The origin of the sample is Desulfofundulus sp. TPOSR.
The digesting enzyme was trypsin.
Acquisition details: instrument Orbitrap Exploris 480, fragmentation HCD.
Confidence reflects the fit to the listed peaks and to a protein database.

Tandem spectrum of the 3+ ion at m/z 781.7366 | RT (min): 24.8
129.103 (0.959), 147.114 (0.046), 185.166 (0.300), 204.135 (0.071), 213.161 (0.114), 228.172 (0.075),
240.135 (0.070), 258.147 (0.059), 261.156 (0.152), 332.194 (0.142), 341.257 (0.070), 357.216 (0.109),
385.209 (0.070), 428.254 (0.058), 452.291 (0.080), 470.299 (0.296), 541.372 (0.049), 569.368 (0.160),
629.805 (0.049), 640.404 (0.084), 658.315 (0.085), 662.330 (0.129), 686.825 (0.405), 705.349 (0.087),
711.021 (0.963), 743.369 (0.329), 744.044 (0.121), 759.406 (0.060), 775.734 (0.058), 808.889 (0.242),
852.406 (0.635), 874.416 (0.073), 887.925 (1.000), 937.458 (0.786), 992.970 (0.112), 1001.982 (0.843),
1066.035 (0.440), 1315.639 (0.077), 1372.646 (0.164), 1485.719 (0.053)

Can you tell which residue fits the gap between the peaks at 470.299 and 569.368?
Peak-to-peak difference 99.069; matches valine (V), residue mass 99.068.

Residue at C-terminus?
K, lysine.

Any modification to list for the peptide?
None to report.

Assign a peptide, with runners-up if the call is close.
LVKEVASMLGGGGGGRPDMAQAGGK
Probability: 99%

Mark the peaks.
129.103 -> y1-H2O; 147.114 -> y1; 185.166 -> a2; 204.135 -> y2; 213.161 -> b2; 228.172 -> int VK; 240.135 -> int KE-H2O; 258.147 -> int KE; 261.156 -> y3; 332.194 -> y4; 341.257 -> b3; 357.216 -> int VKE; 428.254 -> int KEVA; 452.291 -> b4-H2O; 470.299 -> b4; 541.372 -> a5; 569.368 -> b5; 629.805 -> y14++; 640.404 -> b6; 658.315 -> y15++; 662.330 -> y7; 686.825 -> y16++; 711.021 -> y23+++; 743.369 -> y17++; 744.044 -> y24+++; 775.734 -> p-H2O+++; 808.889 -> y18++; 852.406 -> y19++; 874.416 -> y9; 887.925 -> y20++; 937.458 -> y21++; 992.970 -> y22-H2O++; 1001.982 -> y22++; 1066.035 -> y23++; 1372.646 -> y16; 1485.719 -> y17